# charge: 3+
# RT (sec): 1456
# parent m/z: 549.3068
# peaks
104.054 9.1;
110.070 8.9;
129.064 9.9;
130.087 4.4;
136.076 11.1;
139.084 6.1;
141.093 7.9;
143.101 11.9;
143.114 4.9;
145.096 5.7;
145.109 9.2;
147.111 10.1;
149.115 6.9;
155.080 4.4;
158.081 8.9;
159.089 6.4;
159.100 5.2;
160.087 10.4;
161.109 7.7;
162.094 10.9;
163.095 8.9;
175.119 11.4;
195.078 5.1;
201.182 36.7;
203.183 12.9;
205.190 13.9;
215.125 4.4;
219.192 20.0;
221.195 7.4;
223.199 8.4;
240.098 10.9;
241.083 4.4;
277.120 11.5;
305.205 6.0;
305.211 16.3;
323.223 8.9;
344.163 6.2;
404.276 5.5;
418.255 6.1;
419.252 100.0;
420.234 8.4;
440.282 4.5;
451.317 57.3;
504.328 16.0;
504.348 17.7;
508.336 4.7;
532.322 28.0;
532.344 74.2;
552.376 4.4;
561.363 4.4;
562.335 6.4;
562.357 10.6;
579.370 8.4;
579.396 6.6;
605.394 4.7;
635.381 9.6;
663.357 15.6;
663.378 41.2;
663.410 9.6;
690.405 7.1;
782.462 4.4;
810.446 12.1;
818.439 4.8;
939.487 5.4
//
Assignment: [iTRAQ8plex]-NLMFEQQK[iTRAQ8plex], 0.99
Elemental formula: C59[13C]14H120N18[15N]2O20S
Error: -8.1 ppm
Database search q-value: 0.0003
Protein match: Phosphoinositide phospholipase C (PLCG2, A0ABI7WHM1)
Position in protein: 285-292
Organism: Felis catus
Peak annotations: 104.054 -> immonium M | 305.211 -> intact tag | 419.252 -> b1+ | 451.317 -> y1+ | 504.348 -> a2+ | 561.363 -> y2-H2O+ | 579.370 -> y2+ | 635.381 -> a3+ | 663.378 -> b3+ | 690.405 -> y3-NH3+ | 810.446 -> b4+ | 939.487 -> b5+

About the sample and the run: Sample source (organism): Felis catus. Sample conditions: time: 7 days post-infection. Cleavage enzyme: trypsin. Analysis was carried out on TripleTOF 5600.